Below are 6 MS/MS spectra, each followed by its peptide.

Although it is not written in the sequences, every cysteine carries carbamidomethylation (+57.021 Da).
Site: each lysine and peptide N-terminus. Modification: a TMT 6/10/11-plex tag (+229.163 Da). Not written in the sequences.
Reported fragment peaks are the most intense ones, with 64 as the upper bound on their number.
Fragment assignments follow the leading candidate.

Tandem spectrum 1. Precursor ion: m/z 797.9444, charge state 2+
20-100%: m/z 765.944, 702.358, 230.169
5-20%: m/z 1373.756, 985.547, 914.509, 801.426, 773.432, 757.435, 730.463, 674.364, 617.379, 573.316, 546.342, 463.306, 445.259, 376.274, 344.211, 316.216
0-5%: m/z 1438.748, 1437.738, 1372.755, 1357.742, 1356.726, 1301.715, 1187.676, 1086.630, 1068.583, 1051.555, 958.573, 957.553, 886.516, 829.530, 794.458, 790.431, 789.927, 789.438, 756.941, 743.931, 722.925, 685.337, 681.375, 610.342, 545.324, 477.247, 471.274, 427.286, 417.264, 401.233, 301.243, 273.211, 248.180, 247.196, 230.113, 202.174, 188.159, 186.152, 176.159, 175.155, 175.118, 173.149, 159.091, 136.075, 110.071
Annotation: 376.274 = y1+; 463.306 = y2+; 610.342 = y3+; 681.375 = y4+; 794.458 = y5+; 344.211 = b1+; 445.259 = b2+; 573.316 = b3+; 702.358 = b4+; 801.426 = b5+; 914.509 = b6+; 985.547 = b7+; 546.342 = y3-CH4SO+; 617.379 = y4-CH4SO+; 730.463 = y5-CH4SO+; 829.530 = y6-CH4SO+; 958.573 = y7-CH4SO+; 1086.630 = y8-CH4SO+; 1187.676 = y9-CH4SO+; 685.337 = b4-NH3+; 1068.583 = b8-CH4SO+; 316.216 = a1+; 417.264 = a2+; 545.324 = a3+; 674.364 = a4+; 773.432 = a5+; 886.516 = a6+; 957.553 = a7+; 765.944 = precursor-CH4SO++; 789.438 = precursor-NH3++; 230.169 = intact tag
Putative peptide: NTQEVIAM[Oxidation]SK (0.99)
PTMs: oxidation on M8
Precursor error: -3.7 ppm
Explained intensity: 81%
Observed mass: 1593.874 Da
Stretches of unproven order: none

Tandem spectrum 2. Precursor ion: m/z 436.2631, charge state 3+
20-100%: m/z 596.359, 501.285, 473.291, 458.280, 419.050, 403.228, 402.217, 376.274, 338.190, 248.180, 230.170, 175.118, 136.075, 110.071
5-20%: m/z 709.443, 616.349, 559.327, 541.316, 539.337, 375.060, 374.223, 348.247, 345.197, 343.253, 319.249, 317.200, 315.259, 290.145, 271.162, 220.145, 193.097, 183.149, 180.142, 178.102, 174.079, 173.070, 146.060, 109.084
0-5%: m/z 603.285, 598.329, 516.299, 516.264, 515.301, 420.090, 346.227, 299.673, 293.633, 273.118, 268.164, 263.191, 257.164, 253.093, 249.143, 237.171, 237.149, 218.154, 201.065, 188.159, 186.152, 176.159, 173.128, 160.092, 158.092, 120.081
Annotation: 376.274 = y1+; 539.337 = y2+; 596.359 = y3+; 709.443 = y4+; 345.197 = b1+; 402.217 = b2+; 501.285 = b3+; 317.200 = a1+; 374.223 = a2+; 473.291 = a3+; 268.164 = internal PIG; 136.075 = immonium Y; 230.170 = intact tag
Putative peptide: DGVPIGYK (0.99)
PTMs: only the fixed ones
Precursor error: -1.8 ppm
Explained intensity: 45%
Observed mass: 1305.767 Da
Stretches of unproven order: none

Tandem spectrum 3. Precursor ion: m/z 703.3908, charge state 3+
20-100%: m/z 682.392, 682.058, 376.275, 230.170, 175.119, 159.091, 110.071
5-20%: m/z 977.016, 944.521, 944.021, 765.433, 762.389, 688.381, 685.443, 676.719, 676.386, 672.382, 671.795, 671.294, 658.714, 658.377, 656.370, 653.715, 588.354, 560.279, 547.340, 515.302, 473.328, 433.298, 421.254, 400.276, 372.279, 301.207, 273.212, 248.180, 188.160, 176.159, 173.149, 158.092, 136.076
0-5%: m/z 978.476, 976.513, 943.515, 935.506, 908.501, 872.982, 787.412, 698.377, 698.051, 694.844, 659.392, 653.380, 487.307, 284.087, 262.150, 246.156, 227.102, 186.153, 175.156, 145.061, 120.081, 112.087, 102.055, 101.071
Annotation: 376.275 = y1+; 433.298 = y2+; 547.340 = y3+; 659.392 = y8++; 301.207 = b1+; 400.276 = b2+; 515.302 = b3+; 273.212 = a1+; 372.279 = a2+; 487.307 = a3+; 682.058 = precursor-CH4SO+++; 102.055 = immonium E; 230.170 = intact tag; 682.392 = precursor-CH4SO+++ iso1
Putative peptide: AVDEM[Oxidation]NGKELNGK (0.90)
PTMs: oxidation on M5
Precursor error: -2.2 ppm
Explained intensity: 47%
Observed mass: 2107.151 Da
Stretches of unproven order: E4-M5, N6-L10

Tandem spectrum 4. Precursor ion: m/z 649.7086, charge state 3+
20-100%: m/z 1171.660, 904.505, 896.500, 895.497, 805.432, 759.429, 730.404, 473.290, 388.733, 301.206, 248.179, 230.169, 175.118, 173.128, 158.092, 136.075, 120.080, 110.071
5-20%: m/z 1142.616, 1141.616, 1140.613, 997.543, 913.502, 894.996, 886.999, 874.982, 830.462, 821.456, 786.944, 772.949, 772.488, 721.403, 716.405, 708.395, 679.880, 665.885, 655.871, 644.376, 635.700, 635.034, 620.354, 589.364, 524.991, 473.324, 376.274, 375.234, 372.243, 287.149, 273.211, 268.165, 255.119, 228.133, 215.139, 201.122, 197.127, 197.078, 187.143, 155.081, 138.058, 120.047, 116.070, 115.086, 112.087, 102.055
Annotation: 175.118 = y1+; 375.234 = y3+; 589.364 = y5+; 805.432 = y7+; 904.505 = y8+; 1171.660 = y11+; 301.206 = b1+; 372.243 = b2+; 473.290 = b3+; 620.354 = b4+; 388.733 = b5++; 679.880 = b11++; 730.404 = b12++; 786.944 = b13++; 830.462 = b14++; 886.999 = b15++; 158.092 = y1-NH3+; 655.871 = y12-NH3++; 759.429 = b5-NH3+; 913.502 = b7-NH3+; 721.403 = b12-H2O++; 821.456 = b14-H2O++; 273.211 = a1+; 155.081 = internal PG; 173.128 = internal LS-CO; 187.143 = internal TL-CO; 197.127 = internal TL-H2O; 201.122 = internal LS; 215.139 = internal TL; 268.165 = internal PGL; 102.055 = immonium E; 112.087 = immonium R-NH3; 120.080 = immonium F; 230.169 = intact tag
Putative peptide: AATFRPGLVSETLSIR (0.99)
PTMs: only the fixed ones
Precursor error: -5.8 ppm
Explained intensity: 64%
Observed mass: 1946.104 Da
Stretches of unproven order: P6-L8, S10-E11

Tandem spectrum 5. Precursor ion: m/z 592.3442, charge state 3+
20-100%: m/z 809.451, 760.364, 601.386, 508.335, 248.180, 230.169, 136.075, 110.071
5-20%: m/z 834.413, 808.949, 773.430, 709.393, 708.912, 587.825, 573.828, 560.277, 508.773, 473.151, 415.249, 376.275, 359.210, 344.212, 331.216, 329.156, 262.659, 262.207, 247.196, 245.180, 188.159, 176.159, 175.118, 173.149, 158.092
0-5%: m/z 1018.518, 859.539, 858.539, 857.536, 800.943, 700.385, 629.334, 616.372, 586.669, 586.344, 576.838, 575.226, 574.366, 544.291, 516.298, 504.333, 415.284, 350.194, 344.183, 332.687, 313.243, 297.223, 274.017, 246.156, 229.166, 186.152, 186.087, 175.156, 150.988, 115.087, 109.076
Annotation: 376.275 = y1+; 504.333 = y2+; 601.386 = y3+; 508.335 = y5++; 616.372 = y7++; 708.912 = y9++; 359.210 = b1+; 544.291 = b3+; 760.364 = b5+; 587.825 = b7++; 700.385 = b9++; 331.216 = a1+; 516.298 = a3+; 586.344 = precursor-H2O+++; 586.669 = precursor-NH3+++; 230.169 = intact tag
Putative peptide: EGQTDGKPQK (0.99)
PTMs: only the fixed ones
Precursor error: -4.8 ppm
Explained intensity: 43%
Observed mass: 1774.011 Da
Stretches of unproven order: G2-Q3, T4-D5, G6-K7

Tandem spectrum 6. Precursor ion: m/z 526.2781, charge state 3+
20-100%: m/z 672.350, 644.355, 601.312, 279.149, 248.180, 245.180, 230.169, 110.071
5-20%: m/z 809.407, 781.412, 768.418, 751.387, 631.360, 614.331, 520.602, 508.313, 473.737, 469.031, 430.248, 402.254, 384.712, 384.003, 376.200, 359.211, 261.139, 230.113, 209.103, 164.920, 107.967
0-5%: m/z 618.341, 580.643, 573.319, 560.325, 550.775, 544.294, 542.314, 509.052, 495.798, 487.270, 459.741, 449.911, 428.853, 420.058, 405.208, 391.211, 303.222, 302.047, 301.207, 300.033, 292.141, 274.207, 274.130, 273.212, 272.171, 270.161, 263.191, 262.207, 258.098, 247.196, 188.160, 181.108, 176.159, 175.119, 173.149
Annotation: 175.119 = y1+; 809.407 = y7+; 405.208 = y7++; 473.737 = y8++; 301.207 = b1+; 402.254 = b2+; 631.360 = b4+; 768.418 = b5+; 384.712 = b5++; 614.331 = b4-NH3+; 751.387 = b5-NH3+; 376.200 = b5-NH3++; 273.212 = a1+; 520.602 = precursor-NH3+++; 110.071 = immonium H; 230.169 = intact tag
Putative peptide: ATQTHVDAVYSR (0.85)
PTMs: only the fixed ones
Precursor error: -5.3 ppm
Explained intensity: 38%
Observed mass: 1575.812 Da
Stretches of unproven order: Q3-T4, V6-S11

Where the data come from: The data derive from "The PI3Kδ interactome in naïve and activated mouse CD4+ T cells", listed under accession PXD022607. Taxonomy: Mus musculus. Experimental condition: material: CD4+ T cell blasts; extract: streptavidin affinity purification; mixed: p110δ-AviTag vs control pull-down, unstimulated vs TCR-stimulated. For digestion, trypsin was used. Instrument: Q Exactive Plus (fragmentation by HCD).